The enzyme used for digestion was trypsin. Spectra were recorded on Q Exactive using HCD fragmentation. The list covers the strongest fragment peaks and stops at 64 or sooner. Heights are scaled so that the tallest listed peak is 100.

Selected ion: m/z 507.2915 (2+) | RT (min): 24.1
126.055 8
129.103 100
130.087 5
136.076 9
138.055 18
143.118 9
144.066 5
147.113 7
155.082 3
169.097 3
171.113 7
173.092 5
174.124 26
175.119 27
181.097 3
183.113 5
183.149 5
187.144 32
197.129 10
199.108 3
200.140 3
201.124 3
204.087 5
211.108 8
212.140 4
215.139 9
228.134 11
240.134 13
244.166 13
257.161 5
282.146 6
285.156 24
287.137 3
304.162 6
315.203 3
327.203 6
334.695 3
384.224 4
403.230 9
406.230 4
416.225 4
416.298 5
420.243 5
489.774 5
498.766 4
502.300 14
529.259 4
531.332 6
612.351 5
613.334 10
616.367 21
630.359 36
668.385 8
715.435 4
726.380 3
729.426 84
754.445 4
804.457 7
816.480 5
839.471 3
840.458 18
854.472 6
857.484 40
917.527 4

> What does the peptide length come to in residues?
The peptide is 8 residues long.

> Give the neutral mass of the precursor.
1012.568 Da, found by subtracting 1.00728 from the m/z and multiplying the difference by 2.

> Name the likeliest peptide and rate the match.
[+57.0215]-VQVQVVER 0.90

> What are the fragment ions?
y1 at 175.119 | y2 at 304.162 | y3 at 403.230 | y4 at 502.300 | y5 at 630.359 | y6 at 729.426 | y7 at 857.484 | b2 at 285.156 | b3 at 384.224 | b7 at 839.471 | y2-NH3 at 287.137 | y5-H2O at 612.351 | y5-NH3 at 613.334 | y7-NH3 at 840.458 | y7-H2O^2 at 420.243 | a1 at 129.103 | a2 at 257.161 | int. QV-CO at 200.140 | int. QV at 228.134 | int. VQV at 327.203

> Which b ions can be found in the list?
b2, b3 and b7.

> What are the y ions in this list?
y1, y2, y3, y4, y5, y6 and y7.